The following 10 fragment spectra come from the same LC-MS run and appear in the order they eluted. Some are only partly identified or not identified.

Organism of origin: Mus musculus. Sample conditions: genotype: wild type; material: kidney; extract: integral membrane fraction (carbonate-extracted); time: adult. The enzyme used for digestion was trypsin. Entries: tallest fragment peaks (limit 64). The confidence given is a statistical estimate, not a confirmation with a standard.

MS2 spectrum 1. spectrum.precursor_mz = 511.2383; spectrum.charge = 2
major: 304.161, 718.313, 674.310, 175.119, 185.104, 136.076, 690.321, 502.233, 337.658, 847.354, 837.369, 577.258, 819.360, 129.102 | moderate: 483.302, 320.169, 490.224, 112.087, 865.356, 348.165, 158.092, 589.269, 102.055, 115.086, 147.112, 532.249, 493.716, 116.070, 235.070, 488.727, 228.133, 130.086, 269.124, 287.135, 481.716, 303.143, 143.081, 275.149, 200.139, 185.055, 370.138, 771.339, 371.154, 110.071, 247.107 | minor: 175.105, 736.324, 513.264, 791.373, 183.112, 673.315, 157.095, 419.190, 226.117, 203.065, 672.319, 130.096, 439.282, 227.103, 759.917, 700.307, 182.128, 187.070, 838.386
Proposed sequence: [+27.9949]-RYPSGEER
Est. probability: 90%
Mods: formylation on the N-terminus | Chemical formula: C42H64N14O16 | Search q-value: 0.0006
Peaks accounted for:
304.16 y2
718.31 b6
674.31 y6
175.12 y1
185.10 b1
136.08 immonium Y
690.32 a6
502.23 prec-H2O^2
337.66 y6^2
847.35 b7
837.37 y7
577.26 y5
819.36 y7-H2O
320.17 a2
490.22 y4
112.09 immonium R-NH3
348.17 b2
158.09 y1-NH3
589.27 b5
102.06 immonium E
532.25 b4
287.14 y2-NH3
371.15 internal PSGE
419.19 y7^2
700.31 b6-H2O
187.07 internal GE

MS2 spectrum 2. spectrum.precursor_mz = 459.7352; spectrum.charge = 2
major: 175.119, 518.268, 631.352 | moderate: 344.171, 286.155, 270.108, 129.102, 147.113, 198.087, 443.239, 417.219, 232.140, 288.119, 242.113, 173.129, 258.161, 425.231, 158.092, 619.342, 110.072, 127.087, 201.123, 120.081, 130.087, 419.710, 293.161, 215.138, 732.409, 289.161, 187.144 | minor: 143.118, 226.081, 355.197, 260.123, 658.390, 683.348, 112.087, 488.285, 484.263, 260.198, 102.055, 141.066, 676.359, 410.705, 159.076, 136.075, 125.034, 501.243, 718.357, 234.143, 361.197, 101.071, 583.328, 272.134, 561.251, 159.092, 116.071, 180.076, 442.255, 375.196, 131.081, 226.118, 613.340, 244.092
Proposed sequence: [+27.9949]-TGTLTQNR
Est. probability: 75%
Other contenders: TGT[+27.9949]LTQNR (prob. 10%)
Localization is not certain.
Peaks accounted for under the best match:
175.12 y1
518.27 y4
631.35 y5
270.11 b3-H2O
417.22 y3
288.12 b3
158.09 y1-NH3
215.14 internal TL
289.16 y2
187.14 internal TL-CO
260.12 a3
112.09 immonium R-NH3
102.06 a1
159.08 a2
501.24 y4-NH3
101.07 immonium Q
272.13 y2-NH3
613.34 y5-H2O

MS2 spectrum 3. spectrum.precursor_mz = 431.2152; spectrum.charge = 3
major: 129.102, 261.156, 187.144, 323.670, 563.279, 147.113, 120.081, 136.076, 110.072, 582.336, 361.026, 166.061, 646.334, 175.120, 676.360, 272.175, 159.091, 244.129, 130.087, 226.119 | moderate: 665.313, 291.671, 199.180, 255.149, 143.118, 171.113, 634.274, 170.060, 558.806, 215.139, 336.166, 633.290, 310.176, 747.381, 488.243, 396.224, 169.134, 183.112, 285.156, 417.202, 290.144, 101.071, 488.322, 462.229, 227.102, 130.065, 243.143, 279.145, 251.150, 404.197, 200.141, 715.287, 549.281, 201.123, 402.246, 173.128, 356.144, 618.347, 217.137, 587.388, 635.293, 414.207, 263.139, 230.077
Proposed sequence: [+27.9949]-HLGYKPEEYK
Est. probability: 70%
Peaks accounted for:
129.10 y1-H2O
147.11 y1
136.08 immonium Y
110.07 immonium H
166.06 b1
130.09 y1-NH3
665.31 y5
336.17 b3
310.18 y2
279.15 b2
251.15 a2

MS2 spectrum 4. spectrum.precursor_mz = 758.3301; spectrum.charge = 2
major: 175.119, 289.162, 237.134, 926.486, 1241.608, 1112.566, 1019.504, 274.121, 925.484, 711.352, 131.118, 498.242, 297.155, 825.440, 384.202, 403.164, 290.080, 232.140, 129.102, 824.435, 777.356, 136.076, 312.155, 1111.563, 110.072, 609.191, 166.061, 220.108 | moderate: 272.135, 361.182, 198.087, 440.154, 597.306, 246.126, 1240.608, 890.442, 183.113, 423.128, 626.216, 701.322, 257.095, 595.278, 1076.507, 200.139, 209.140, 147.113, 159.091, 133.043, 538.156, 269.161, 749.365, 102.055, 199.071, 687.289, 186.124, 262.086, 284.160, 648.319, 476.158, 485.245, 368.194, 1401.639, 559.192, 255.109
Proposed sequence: VHFTYEIADC[+47.9847]NR
Est. probability: 90%
Mods: trioxidation on C10 | Chemical formula: C64H94N18O23S | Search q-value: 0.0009
Peaks accounted for:
175.12 y1
289.16 y2
237.13 b2
384.20 b3
777.36 b6
136.08 immonium Y
110.07 immonium H
609.19 y5-NH3
272.14 y2-NH3
440.15 y3
890.44 b7
423.13 y3-NH3
626.22 y5
1076.51 b9
209.14 a2
538.16 y4-NH3
749.37 a6
102.06 immonium E
648.32 b5
485.25 b4

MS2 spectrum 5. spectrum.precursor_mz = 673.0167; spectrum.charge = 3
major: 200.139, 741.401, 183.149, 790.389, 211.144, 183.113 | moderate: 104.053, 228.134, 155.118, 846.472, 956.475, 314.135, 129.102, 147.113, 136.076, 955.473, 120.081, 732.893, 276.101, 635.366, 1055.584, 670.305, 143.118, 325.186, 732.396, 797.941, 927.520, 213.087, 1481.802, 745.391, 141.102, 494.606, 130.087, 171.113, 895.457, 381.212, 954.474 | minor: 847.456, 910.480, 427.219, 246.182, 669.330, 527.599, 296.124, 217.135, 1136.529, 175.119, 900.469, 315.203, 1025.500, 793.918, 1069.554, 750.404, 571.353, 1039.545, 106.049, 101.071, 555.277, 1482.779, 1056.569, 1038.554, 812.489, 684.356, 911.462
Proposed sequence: NLPLPDTIQDIQKQS[+79.9663]VK
Est. probability: 99%
Mods: phosphorylation on S15 | Chemical formula: C85H146N23O31P | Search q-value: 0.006
Peaks accounted for:
200.14 a2
741.40 y13-H3PO4^2
183.15 internal LP-CO
790.39 y13^2
211.14 internal LP
228.13 b2
846.47 b8-H2O
314.14 internal PDT
129.10 y1-H2O
147.11 y1
635.37 y11-H3PO4^2
1055.58 y9-H3PO4
670.31 internal PDTIQD
325.19 b3
797.94 y14-H3PO4^2
927.52 y8-H3PO4
213.09 internal PD
1481.80 y13-H3PO4
130.09 y1-NH3
895.46 y15^2
847.46 b8-NH3
910.48 y7
427.22 internal LPDT
246.18 y2
669.33 y5
296.12 internal PDT-H2O
1136.53 y9-NH3
315.20 y3-H3PO4
1025.50 y8
571.35 y5-H3PO4
101.07 immonium Q
555.28 internal PDTIQ
812.49 y7-H3PO4
684.36 y11^2

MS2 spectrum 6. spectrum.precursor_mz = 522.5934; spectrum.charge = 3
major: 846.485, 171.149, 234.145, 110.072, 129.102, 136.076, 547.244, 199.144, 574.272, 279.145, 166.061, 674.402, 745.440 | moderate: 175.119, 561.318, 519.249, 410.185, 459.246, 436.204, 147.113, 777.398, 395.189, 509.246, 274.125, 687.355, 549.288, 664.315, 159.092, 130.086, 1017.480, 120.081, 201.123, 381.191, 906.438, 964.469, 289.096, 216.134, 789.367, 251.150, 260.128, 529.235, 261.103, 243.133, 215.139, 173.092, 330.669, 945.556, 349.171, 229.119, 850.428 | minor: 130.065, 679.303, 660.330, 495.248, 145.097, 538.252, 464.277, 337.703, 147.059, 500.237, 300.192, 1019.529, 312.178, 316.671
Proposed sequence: [+27.9949]-HLMHLELDISDSK
Est. probability: 80%
Peaks accounted for:
234.15 y2
110.07 immonium H
129.10 y1-H2O
547.24 b4
279.15 b2
166.06 b1
519.25 a4
410.19 b3
436.20 y4
147.11 y1
777.40 y7
395.19 b6^2
509.25 b8^2
274.13 b4^2
549.29 y5
664.32 y6
130.09 y1-NH3
1017.48 b8
201.12 internal IS
906.44 y8
216.13 y2-H2O
789.37 b6
251.15 a2
529.24 b4-H2O
243.13 internal LE
215.14 internal LE-CO
330.67 b5^2
349.17 y3
229.12 internal LD
660.33 b5
500.24 b8-H2O^2
1019.53 y9

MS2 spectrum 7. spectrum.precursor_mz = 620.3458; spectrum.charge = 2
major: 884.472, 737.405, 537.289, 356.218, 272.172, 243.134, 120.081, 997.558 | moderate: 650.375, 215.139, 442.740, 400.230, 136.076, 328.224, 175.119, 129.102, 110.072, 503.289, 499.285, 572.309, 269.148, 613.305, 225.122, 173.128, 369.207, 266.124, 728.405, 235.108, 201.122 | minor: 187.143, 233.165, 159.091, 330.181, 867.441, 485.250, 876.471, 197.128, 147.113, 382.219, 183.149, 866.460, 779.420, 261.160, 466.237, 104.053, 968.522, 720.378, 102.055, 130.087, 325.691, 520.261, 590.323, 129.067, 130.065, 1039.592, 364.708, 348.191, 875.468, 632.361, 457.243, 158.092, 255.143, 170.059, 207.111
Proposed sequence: [+27.9949]-TIIFSIHQPR
Est. probability: 90%
Mods: formylation on the N-terminus | Chemical formula: C57H90N16O15 | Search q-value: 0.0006
Peaks accounted for:
884.47 y7
737.41 y6
537.29 y4
356.22 b3
272.17 y2
243.13 b2
120.08 immonium F
997.56 y8
650.38 y5
215.14 a2
442.74 y7^2
400.23 y3
328.22 a3
175.12 y1
110.07 immonium H
503.29 b4
499.29 y8^2
572.31 b5-H2O
225.12 b2-H2O
173.13 internal SI-CO
369.21 y6^2
266.12 internal HQ
235.11 internal FS
201.12 internal SI
233.17 internal IF-CO
330.18 internal IFS-H2O
867.44 y7-NH3
485.25 internal FSIH
382.22 y3-H2O
866.46 y7-H2O
261.16 internal IF
466.24 internal SIHQ
968.52 b8
720.38 y6-NH3
102.06 a1
325.69 y5^2
520.26 y4-NH3
590.32 b5
348.19 internal IFS
158.09 y1-NH3
255.14 y2-NH3
207.11 internal FS-CO

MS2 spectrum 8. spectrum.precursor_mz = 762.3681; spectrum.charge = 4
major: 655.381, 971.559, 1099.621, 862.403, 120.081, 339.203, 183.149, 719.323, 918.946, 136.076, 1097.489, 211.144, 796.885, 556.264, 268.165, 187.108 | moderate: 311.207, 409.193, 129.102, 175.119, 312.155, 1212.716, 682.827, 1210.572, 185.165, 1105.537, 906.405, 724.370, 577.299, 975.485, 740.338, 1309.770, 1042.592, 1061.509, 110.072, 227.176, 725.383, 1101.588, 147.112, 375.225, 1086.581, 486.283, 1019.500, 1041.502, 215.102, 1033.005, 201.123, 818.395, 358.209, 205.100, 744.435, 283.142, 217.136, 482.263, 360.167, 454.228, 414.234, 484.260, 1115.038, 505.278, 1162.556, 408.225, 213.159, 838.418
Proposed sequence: KGDIYFNSGDLLMIDRENFVYFHD[-18.0106]R
Est. probability: 90%
Mods: dehydration on D24 | Chemical formula: C139H200N36O40S | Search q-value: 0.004
Peaks accounted for:
862.40 y13^2
120.08 immonium F
719.32 y5
918.95 y14^2
136.08 immonium Y
1097.49 b10
796.89 y12^2
556.26 y4
409.19 y3
175.12 y1
682.83 y10^2
1210.57 b11
724.37 b6
577.30 b5
975.49 y15^2
740.34 y11^2
1061.51 y17^2
110.07 immonium H
227.18 internal LL
1041.50 b18^2
1033.01 y16^2
818.40 y6
205.10 y3^2
283.14 b3-H2O
360.17 y5^2
414.23 b4
1115.04 b19^2
838.42 b7

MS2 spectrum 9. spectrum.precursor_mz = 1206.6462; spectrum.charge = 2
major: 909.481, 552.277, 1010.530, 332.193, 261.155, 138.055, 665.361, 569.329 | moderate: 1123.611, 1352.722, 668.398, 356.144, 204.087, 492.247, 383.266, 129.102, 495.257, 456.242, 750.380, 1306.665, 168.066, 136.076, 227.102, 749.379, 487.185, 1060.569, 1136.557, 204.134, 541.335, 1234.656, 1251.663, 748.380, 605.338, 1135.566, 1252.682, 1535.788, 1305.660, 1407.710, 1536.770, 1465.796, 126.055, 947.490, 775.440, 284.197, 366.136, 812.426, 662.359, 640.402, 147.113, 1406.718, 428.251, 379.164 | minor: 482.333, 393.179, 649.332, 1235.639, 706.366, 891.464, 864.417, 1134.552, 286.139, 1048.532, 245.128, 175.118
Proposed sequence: GEVGLLVC[+47.9847]KITQLTPFIGYAGGK
Est. probability: 35%
Peaks accounted for:
909.48 y9
552.28 y6
1010.53 y10
332.19 y4
261.16 y3
665.36 y7
569.33 b6
1123.61 y11
1352.72 y13
668.40 b7
492.25 internal LVC[+47.9847]K
383.27 internal VGLL
129.10 y1-H2O
495.26 y5
456.24 b5
136.08 immonium Y
1060.57 b10
204.13 y2
541.34 a6
1234.66 y12-NH3
1251.66 y12
1465.80 y14
947.49 b9
284.20 internal GLL
812.43 y8
640.40 a7
147.11 y1
428.25 a5
379.16 internal VC[+47.9847]K
393.18 internal C[+47.9847]KI
649.33 internal PFIGYA
286.14 b3
245.13 internal PF

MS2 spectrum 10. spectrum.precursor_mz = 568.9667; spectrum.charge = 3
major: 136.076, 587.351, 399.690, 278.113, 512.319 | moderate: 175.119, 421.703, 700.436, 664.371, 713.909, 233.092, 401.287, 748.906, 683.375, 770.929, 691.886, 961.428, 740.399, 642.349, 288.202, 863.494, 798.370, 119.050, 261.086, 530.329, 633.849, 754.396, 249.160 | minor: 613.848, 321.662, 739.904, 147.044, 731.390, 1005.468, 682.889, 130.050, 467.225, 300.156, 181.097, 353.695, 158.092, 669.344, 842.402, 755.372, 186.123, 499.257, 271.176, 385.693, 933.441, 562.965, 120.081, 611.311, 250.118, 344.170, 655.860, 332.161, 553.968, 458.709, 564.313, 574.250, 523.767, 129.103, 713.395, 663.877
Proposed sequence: no peptide assigned